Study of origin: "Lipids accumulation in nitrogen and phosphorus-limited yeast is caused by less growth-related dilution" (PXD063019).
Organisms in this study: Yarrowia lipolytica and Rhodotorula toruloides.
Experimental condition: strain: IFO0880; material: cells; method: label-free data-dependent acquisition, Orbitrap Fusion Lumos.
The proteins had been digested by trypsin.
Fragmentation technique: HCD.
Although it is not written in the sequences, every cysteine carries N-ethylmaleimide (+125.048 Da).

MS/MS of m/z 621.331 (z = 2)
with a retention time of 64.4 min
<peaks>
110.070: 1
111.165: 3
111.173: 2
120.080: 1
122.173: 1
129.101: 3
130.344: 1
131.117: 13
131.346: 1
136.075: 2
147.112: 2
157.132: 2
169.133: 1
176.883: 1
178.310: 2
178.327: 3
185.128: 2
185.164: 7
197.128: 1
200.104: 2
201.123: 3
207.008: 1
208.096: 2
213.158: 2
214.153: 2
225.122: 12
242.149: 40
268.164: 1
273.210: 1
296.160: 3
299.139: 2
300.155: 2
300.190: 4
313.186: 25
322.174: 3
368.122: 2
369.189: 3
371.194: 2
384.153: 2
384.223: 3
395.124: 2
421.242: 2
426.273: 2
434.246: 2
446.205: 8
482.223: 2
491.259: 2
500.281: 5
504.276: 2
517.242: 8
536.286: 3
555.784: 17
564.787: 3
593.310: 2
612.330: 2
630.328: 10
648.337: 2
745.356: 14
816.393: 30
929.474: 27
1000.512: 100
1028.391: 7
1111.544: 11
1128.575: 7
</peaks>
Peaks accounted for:
m/z 147.112: y_1 +K
m/z 446.205: y_3 +CA
m/z 517.242: y_4 +A
m/z 630.328: y_5 +L
m/z 745.356: y_6 +D
m/z 816.393: y_7 +A
m/z 929.474: y_8 +L
m/z 1000.512: y_9 +A
m/z 1128.575: y_10 +Q
m/z 564.787: y_10^2
m/z 242.149: b_2 +IQ
m/z 313.186: b_3 +A
m/z 426.273: b_4 +L
m/z 612.330: b_6 +AD
m/z 129.101: y_1-18
m/z 201.123: y_2-17
m/z 1111.544: y_10-17
m/z 555.784: y_10-18^2
m/z 225.122: b_2-17
m/z 296.160: b_3-17
m/z 214.153: a_2
m/z 157.132: int AL-28
m/z 185.128: int AL
m/z 200.104: int QA
m/z 300.155: int LAD
m/z 371.194: int ALAD
m/z 384.223: int QALA
Candidate: IQALADLACAK, high, 99%
Calculated mass: 1240.6486 Da | Matched intensity: 78% | Neutral mass: 1240.647 Da | Order taken from the database: C9-A10